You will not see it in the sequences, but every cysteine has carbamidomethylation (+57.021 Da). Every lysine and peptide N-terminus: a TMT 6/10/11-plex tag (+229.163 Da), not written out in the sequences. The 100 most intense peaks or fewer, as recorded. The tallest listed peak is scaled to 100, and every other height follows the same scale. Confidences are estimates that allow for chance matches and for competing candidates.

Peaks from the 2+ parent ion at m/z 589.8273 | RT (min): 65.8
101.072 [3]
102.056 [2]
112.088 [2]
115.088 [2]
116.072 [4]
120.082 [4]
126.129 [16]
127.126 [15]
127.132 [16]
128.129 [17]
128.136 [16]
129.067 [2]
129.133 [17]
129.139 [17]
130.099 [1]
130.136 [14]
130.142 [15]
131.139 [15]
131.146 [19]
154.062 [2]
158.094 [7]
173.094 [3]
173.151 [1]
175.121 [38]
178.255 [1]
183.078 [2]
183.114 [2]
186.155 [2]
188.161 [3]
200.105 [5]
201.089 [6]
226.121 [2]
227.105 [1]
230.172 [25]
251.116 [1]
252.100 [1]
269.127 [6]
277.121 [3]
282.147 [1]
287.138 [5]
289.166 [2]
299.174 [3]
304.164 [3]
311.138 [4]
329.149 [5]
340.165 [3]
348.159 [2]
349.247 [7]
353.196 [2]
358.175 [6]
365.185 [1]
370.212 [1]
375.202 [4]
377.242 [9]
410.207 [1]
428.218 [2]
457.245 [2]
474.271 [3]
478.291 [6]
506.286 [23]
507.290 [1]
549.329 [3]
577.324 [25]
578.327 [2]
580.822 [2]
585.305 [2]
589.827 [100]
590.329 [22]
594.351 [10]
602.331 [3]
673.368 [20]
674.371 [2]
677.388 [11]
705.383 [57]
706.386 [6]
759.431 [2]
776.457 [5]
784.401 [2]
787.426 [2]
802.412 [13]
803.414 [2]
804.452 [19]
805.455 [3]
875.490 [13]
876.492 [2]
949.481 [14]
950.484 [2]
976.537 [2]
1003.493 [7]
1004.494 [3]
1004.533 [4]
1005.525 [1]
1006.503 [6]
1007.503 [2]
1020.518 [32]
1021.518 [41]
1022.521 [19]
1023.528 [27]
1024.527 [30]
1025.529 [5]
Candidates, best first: {"FEAQVAER": "99%"}
Molecular formula: C49[13C]4H84N13[15N]O16; Calculated mass: 1177.6294 Da; Matched intensity: 73%; Bond coverage: 7 of 7
Ions assigned:
* 175.121 = y1+
* 304.164 = y2+
* 375.202 = y3+
* 474.271 = y4+
* 602.331 = y5+
* 673.368 = y6+
* 802.412 = y7+
* 377.242 = b1+
* 506.286 = b2+
* 577.324 = b3+
* 705.383 = b4+
* 804.452 = b5+
* 875.490 = b6+
* 1004.533 = b7+
* 158.094 = y1-NH3+
* 287.138 = y2-NH3+
* 358.175 = y3-NH3+
* 457.245 = y4-NH3+
* 585.305 = y5-NH3+
* 784.401 = y7-H2O+
* 787.426 = b5-NH3+
* 349.247 = a1+
* 478.291 = a2+
* 549.329 = a3+
* 677.388 = a4+
* 776.457 = a5+
* 976.537 = a7+
* 580.822 = p-H2O++
* 589.827 = p++
* 173.094 = int(EA-CO)
* 183.078 = int(EA-H2O)
* 200.105 = int(AQ)
* 201.089 = int(EA)
* 299.174 = int(AQV)
* 311.138 = int(EAQ-H2O)
* 329.149 = int(EAQ)
* 370.212 = int(AQVA)
* 428.218 = int(EAQV)
* 101.072 = Q immonium
* 102.056 = E immonium
* 112.088 = R-NH3 immonium
* 120.082 = F immonium
* 230.172 = cleaved tag
* 126.129 = reporter ion
* 127.126 = reporter ion
* 127.132 = reporter ion
* 128.129 = reporter ion
* 128.136 = reporter ion
* 129.133 = reporter ion
* 129.139 = reporter ion
* 130.136 = reporter ion
* 130.142 = reporter ion
* 131.139 = reporter ion
* 131.146 = reporter ion
* 507.290 = b2+ M+1
* 578.327 = b3+ M+1
* 590.329 = p++ M+1
* 674.371 = y6+ M+1
* 706.386 = b4+ M+1
* 803.414 = y7+ M+1
* 805.455 = b5+ M+1
* 876.492 = b6+ M+1

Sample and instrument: Biological source: Desulfitobacterium hafniense DCB-2. Protease: trypsin. Spectra were acquired by HCD fragmentation; the instrument was Orbitrap Fusion Lumos.